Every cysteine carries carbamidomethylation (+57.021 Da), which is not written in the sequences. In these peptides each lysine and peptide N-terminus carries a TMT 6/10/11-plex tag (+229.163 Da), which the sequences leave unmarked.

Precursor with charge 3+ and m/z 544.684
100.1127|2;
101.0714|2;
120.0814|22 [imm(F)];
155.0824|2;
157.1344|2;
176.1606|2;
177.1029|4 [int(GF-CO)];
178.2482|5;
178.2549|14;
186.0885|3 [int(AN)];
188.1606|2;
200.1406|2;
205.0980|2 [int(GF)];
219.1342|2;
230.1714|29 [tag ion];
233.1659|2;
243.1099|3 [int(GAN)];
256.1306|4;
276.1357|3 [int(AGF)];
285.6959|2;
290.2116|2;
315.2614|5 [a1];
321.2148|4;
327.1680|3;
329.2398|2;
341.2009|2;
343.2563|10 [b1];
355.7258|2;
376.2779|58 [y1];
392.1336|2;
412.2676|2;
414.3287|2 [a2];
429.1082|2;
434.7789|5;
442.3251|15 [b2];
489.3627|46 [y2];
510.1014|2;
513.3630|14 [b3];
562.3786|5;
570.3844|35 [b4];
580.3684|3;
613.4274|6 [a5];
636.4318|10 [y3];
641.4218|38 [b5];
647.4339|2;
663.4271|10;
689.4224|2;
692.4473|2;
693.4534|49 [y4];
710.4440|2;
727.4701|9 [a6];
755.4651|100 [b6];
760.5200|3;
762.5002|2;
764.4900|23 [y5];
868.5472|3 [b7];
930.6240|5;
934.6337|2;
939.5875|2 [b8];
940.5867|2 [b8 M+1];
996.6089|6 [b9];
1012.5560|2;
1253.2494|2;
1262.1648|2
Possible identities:
1) LVAGANIAGFLK: 99%
Formula: C71[13C]8H132N16[15N]2O18
Share of listed intensity explained: 82%
Cleavages seen: 11 of 11
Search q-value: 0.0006
Precursor neutral mass: 1631.030 Da
Order taken from the database: none

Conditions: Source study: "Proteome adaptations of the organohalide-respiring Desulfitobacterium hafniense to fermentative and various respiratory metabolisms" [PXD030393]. Origin (species): Desulfitobacterium hafniense DCB-2. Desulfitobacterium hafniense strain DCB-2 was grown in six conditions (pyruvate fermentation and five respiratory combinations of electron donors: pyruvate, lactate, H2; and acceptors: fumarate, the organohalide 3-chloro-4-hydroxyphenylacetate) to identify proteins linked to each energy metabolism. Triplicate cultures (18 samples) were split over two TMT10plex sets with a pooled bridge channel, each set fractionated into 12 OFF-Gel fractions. Recorded for this sample: strain: DCB-2; material: cells; extract: OFF-Gel peptide fraction; fraction: 12. Protease for the digest: trypsin. Which instrument and fragmentation? Orbitrap Fusion Lumos and HCD.